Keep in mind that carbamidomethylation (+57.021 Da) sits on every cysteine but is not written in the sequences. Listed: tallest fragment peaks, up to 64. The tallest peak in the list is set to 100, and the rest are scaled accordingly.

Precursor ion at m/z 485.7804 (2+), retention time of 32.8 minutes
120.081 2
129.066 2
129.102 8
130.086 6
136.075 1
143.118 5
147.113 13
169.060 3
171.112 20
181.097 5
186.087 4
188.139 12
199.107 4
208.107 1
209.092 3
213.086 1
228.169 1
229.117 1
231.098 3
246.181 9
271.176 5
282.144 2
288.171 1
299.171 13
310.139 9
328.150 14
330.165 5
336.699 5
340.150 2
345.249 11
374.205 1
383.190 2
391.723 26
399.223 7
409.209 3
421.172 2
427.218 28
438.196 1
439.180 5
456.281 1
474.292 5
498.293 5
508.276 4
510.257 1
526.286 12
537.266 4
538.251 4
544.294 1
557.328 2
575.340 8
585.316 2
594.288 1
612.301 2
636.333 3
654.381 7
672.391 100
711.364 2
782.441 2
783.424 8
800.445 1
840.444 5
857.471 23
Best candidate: IGQPTEVVK
Reliability: very strong
Formula: C43H75N11O14 | Precursor mass error: -3.3 ppm | Intensity explained: 83% | Protein's organism: Homo sapiens | Residues whose order the peaks leave open: none
Fragment assignments: y1+ 147.113 | y2+ 246.181 | y3+ 345.249 | y4+ 474.292 | y5+ 575.340 | y5++ 288.171 | y6+ 672.391 | y6++ 336.699 | y7+ 800.445 | y8+ 857.471 | b2+ 171.112 | b3+ 299.171 | y1-H2O+ 129.102 | y1-NH3+ 130.086 | y2-H2O+ 228.169 | y4-H2O+ 456.281 | y5-H2O+ 557.328 | y6-H2O+ 654.381 | y7-H2O+ 782.441 | y7-NH3+ 783.424 | y7-H2O++ 391.723 | y8-NH3+ 840.444 | b3-NH3+ 282.144 | a2+ 143.118 | a3+ 271.176 | PT-H2O internal 181.097 | GQ internal 186.087 | PT internal 199.107 | TE-H2O internal 213.086 | EV internal 229.117 | TE internal 231.098 | PTE-H2O internal 310.139 | PTE internal 328.150 | TEV internal 330.165 | PTEV internal 427.218 | PTEVV internal 526.286

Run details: Sample organism: Homo sapiens. For these spectra the fragmentation method was HCD.